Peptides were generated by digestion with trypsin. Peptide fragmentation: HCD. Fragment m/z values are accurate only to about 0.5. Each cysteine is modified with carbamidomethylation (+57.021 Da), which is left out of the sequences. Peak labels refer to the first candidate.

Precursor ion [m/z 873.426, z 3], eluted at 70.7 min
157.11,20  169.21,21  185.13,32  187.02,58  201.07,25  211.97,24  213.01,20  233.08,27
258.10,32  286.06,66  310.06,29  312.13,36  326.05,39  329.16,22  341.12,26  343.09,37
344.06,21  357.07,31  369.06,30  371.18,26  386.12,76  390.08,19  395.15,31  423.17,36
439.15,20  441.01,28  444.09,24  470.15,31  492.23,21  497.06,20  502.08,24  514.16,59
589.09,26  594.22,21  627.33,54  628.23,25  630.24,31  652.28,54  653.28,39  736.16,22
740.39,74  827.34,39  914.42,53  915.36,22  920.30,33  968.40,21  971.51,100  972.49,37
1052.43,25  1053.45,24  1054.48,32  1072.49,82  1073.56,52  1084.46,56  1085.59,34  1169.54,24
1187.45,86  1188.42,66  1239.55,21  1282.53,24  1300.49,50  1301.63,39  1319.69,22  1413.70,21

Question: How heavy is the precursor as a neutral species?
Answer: 2617.256 Da, the result of (m/z minus 1.00728) times 3.

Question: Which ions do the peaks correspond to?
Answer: 329.16: y3, 386.12: y4, 514.16: y5, 627.33: y6, 740.39: y7, 827.34: y8, 914.42: y9, 971.51: y10, 1072.49: y11, 1187.45: y12, 594.22: y12^2+, 1413.70: y14, 187.02: b2, 286.06: b3, 470.15: b5, 630.24: b6, 157.11: y1-H2O, 1169.54: y12-H2O, 258.10: a3, 371.18: a4 or y7^2+, 1300.49: y13 or b13-H2O, 628.23: y6 iso1, 915.36: y9 iso1, 972.49: y10 iso1, 1073.56: y11 iso1, 1188.42: y12 iso1

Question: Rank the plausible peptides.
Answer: GEVIACADGCTALLDTGSSLIQGPGR 0.99

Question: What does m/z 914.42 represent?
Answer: At m/z 914.42: y9, corresponding to the last 9 residues (SSLIQGPGR), charge 1+.

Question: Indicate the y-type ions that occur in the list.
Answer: y3, y4, y5, y6, y7, y8, y9, y10, y11, y12 and y14.